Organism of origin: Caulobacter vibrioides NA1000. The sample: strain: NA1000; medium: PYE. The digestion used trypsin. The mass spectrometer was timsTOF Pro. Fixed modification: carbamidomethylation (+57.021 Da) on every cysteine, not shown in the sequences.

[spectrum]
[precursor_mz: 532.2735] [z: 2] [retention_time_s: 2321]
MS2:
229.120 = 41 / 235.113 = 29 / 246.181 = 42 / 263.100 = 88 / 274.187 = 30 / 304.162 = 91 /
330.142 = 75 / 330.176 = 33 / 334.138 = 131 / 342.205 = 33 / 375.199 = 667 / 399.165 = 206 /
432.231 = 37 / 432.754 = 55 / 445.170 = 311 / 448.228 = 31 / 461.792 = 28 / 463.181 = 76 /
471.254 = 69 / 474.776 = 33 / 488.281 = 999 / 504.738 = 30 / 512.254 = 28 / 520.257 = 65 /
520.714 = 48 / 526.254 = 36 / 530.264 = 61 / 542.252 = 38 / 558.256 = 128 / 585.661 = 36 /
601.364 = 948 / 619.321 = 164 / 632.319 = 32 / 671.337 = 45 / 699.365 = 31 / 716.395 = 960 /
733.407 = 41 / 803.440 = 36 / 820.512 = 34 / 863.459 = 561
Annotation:
304.162,y2
375.199,y3
488.281,y4
601.364,y5
716.395,y6
863.459,y7
432.231,y7²⁺
463.181,b4
471.254,y4-NH3
699.365,y6-NH3
330.142,b3-H2O
445.170,b4-H2O
558.256,b5-H2O
671.337,b6-H2O
263.100,internal FD
334.138,internal AFD
Peptide call: EAFDLLAER
Certainty: 99%
Modified residues: none; Bonds covered: 6 of 8; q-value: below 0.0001; Protein match: Quinone oxidoreductase (CCNA_00809, A0A0H3C6C3); Position in protein: 313-321; Protein's organism: Caulobacter vibrioides; Precursor neutral mass: 1062.532 Da; Residues whose order the peaks leave open: E1-A2, E8-R9